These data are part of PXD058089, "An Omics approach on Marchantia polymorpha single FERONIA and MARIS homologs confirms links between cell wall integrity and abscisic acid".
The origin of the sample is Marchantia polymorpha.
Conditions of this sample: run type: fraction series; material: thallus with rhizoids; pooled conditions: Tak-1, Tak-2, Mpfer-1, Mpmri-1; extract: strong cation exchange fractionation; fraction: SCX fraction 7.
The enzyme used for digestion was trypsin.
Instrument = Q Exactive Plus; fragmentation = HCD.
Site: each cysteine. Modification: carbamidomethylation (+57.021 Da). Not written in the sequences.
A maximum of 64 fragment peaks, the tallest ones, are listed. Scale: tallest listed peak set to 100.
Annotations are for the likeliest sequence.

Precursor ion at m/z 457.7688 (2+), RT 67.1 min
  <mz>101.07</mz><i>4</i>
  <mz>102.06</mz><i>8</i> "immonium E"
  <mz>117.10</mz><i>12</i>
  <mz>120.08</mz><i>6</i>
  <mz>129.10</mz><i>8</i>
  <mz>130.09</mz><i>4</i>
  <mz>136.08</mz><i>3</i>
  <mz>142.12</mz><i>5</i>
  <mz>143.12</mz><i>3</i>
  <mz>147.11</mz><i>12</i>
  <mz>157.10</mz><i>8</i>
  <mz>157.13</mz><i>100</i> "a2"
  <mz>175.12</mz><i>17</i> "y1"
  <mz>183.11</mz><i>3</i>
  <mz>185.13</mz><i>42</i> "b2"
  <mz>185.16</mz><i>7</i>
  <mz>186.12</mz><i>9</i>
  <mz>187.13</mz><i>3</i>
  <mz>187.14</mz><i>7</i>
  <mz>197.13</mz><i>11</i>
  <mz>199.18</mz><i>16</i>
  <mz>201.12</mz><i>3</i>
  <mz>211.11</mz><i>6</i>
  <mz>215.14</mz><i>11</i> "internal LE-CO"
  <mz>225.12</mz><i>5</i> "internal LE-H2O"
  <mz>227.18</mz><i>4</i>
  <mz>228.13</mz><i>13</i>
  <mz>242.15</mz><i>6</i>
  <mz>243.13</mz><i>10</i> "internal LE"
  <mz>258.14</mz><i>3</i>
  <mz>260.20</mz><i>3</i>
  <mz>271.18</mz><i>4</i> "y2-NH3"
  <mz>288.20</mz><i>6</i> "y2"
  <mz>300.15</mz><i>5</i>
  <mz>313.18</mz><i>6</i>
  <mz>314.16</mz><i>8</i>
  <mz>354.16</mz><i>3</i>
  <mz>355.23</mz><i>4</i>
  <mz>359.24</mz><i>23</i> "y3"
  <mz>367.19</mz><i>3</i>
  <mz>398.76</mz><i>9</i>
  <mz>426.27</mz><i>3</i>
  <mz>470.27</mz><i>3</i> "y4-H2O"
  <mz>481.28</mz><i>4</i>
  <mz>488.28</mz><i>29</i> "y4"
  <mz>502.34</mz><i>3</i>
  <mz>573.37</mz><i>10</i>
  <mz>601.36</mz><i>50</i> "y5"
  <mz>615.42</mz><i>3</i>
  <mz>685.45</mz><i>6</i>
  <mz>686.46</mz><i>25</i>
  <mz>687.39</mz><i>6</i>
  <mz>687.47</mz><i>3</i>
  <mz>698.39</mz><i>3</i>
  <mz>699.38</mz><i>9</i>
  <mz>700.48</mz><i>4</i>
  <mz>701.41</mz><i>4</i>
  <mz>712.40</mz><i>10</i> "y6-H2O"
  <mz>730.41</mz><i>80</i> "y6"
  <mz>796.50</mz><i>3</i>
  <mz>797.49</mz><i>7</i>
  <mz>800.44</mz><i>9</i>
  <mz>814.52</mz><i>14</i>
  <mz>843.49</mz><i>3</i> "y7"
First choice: ALELEALR
Confidence: confident
Mods: none
Mass error: -0.3 ppm
Intensity explained: 56%
Backbone bonds with an ion: 7 of 7
Order not fixed by the main ion series: none